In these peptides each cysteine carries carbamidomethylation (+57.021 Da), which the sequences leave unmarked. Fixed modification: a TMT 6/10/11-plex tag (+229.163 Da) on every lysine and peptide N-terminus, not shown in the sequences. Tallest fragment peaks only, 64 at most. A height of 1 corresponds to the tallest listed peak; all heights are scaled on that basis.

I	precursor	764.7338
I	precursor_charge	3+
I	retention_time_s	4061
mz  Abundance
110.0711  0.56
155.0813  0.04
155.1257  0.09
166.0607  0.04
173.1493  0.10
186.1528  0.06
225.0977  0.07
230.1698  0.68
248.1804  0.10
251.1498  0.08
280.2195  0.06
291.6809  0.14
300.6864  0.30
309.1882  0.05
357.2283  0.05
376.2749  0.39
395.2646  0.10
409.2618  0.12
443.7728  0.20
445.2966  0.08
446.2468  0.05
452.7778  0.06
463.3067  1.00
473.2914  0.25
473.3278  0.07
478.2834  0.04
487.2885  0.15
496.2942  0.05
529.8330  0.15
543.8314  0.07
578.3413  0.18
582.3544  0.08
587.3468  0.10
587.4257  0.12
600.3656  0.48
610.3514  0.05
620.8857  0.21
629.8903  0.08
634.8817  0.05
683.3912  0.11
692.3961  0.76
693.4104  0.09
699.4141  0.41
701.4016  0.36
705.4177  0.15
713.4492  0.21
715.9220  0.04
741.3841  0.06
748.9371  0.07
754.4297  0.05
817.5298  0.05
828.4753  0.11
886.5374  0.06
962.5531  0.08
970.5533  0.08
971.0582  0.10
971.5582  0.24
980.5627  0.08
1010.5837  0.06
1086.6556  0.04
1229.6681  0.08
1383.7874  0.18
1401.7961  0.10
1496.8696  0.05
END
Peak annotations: [(376.2749, "y1+"), (463.3067, "y2+"), (600.3656, "y3+"), (300.6864, "y3++"), (713.4492, "y4+"), (357.2283, "y4++"), (828.4753, "y5+"), (587.4257, "b1+"), (409.2618, "b3++"), (445.2966, "y2-H2O+"), (582.3544, "y3-H2O+"), (291.6809, "y3-H2O++"), (1010.5837, "y7-H3PO4+"), (886.5374, "b4-H3PO4+"), (443.7728, "b4-H3PO4++"), (487.2885, "b5-H3PO4++"), (1086.6556, "b6-H3PO4+"), (543.8314, "b6-H3PO4++"), (741.3841, "b9-H3PO4++"), (225.0977, "internal HS"), (251.1498, "internal IH"), (110.0711, "imm. H"), (230.1698, "tag ion")]
Top hit: KTES[Phospho]SLS[Phospho]LDIHSK, probability 80%; alternatively KTESS[Phospho]LS[Phospho]LDIHSK, probability 15%
The peaks do not settle the modification site.
Measured neutral mass: 2291.180 Da

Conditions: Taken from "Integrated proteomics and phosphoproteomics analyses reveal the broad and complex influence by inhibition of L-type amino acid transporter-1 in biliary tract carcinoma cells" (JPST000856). organism=Homo sapiens. Recorded for this sample: strain: HuCCT1; material: biliary tract cancer cells; extract: IMAC phosphopeptide enrichment. Proteins were cut into peptides with trypsin. MS/MS acquired on Q Exactive.